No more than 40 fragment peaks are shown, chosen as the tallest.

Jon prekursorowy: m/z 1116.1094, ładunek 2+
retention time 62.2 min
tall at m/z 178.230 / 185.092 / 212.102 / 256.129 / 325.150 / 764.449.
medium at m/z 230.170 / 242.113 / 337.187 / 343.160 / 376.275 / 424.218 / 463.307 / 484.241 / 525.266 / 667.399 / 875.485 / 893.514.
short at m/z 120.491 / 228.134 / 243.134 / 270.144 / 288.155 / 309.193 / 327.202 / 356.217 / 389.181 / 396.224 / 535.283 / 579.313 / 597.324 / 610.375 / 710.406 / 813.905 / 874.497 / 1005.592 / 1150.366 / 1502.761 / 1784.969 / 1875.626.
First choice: [+42.0106]-AAASVTSPGSLELLQPGFSK[+229.1629]
Confidence: 90%
Competing matches: nothing close
PTMs: acetylation on the N-terminus and a TMT 6/10/11-plex tag on K20; Elemental formula: C97[13C]4H164N23[15N]O32; Error: -0.2 ppm; Share of listed intensity explained: 68%; Backbone bonds with an ion: 9 of 19; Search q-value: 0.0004; Protein match: TNF receptor-associated factor (Traf2, B5DFH7); Stretches of unproven order: A1-A2, V5-L13, L14-Q15
Annotated peaks:
m/z 185.09: b2
m/z 228.13: a3
m/z 230.17: tag ion
m/z 242.11: int(SPG)
m/z 243.13: int(LE)
m/z 256.13: b3
m/z 270.14: int(SVT-H2O)
m/z 288.16: int(SVT)
m/z 325.15: b4-H2O
m/z 343.16: b4
m/z 356.22: int(LEL)
m/z 376.28: y1
m/z 389.18: int(PGFS)
m/z 396.22: int(LQPG)
m/z 424.22: b5-H2O
m/z 463.31: y2
m/z 484.24: int(PGSLE)
m/z 525.27: b6-H2O
m/z 597.32: int(PGSLEL)
m/z 610.38: y3
m/z 667.40: y4
m/z 764.45: y5
m/z 874.50: y6-H2O
m/z 875.49: y6-NH3
m/z 1005.59: y7

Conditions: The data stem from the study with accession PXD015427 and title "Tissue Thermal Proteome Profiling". Sample species: Rattus norvegicus. Proteins were digested with trypsin. How were the spectra acquired? On Q Exactive, using HCD.